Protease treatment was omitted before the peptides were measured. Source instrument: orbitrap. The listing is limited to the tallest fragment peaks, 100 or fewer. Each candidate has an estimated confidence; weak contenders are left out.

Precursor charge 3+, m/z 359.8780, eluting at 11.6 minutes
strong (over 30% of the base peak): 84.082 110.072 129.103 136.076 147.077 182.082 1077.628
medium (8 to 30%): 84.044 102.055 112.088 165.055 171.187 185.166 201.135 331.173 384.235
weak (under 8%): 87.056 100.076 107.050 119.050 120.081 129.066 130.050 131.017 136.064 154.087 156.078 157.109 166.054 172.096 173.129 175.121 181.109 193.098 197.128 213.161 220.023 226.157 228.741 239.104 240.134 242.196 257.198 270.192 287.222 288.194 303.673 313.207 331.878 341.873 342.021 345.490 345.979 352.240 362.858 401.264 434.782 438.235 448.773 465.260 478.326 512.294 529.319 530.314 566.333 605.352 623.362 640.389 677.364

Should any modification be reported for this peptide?
No modification to report.

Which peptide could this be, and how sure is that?
RLNQKKGAY (99%)

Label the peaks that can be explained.
84.044 (imm Q-NH3), 84.082 (imm K-NH3), 87.056 (imm N), 112.088 (imm R-NH3), 136.076 (imm Y), 182.082 (y1), 242.196 (a2), 270.192 (b2), 384.235 (b3), 438.235 (y4), 448.773 (b8^2), 512.294 (b4), 566.333 (y5), 623.362 (b5-NH3), 640.389 (b5), 677.364 (y6-NH3)

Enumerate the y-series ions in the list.
y1, y4 and y5.